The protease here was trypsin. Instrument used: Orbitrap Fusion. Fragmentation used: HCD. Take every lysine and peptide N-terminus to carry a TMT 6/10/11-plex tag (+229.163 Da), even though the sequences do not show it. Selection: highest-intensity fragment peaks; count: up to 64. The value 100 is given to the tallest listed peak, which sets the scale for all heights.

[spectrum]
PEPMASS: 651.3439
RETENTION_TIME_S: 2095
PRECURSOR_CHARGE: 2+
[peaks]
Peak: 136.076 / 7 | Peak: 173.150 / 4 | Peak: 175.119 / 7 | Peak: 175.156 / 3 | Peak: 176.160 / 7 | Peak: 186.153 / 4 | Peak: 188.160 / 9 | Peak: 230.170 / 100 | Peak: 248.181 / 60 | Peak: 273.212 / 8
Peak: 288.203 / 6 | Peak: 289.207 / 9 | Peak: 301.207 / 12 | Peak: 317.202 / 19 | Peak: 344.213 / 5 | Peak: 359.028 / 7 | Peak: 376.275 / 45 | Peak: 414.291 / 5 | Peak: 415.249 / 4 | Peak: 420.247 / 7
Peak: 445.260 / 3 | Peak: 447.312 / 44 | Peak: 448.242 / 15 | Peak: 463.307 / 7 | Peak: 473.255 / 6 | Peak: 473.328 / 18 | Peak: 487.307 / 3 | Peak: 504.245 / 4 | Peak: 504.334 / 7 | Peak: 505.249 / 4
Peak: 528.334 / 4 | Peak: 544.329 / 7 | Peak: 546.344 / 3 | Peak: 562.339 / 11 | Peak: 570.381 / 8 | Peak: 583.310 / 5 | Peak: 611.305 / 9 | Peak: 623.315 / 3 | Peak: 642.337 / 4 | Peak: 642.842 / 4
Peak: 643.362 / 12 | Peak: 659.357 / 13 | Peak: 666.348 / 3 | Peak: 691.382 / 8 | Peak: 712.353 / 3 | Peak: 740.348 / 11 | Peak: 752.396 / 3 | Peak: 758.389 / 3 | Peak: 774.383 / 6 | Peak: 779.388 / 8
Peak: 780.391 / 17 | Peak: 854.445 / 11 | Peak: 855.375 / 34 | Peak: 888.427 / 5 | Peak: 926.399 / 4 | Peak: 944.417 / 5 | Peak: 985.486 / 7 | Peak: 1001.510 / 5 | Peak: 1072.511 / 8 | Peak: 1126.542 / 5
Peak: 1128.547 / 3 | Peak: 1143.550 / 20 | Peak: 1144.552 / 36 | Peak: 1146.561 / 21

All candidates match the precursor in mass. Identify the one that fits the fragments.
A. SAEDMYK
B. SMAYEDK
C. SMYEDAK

C
Matched b and y ions by option: 4 for A, 6 for B and 11 for C.

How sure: firm
Fragment annotation: 230.170 intact tag | 376.275 y1 | 447.312 y2 | 855.375 b5 | 317.202 b1 | 448.242 b2 | 740.348 b4 | 854.445 y5 | 562.339 y3 | 289.207 a1 | 611.305 b3 | 691.382 y4 | 544.329 y3-H2O | 985.486 y6 | 420.247 a2 | 136.076 Imm-Y | 583.310 a3 | 642.337 precursor-H2O++ | 642.842 precursor-H2O++ M+1 | 712.353 a4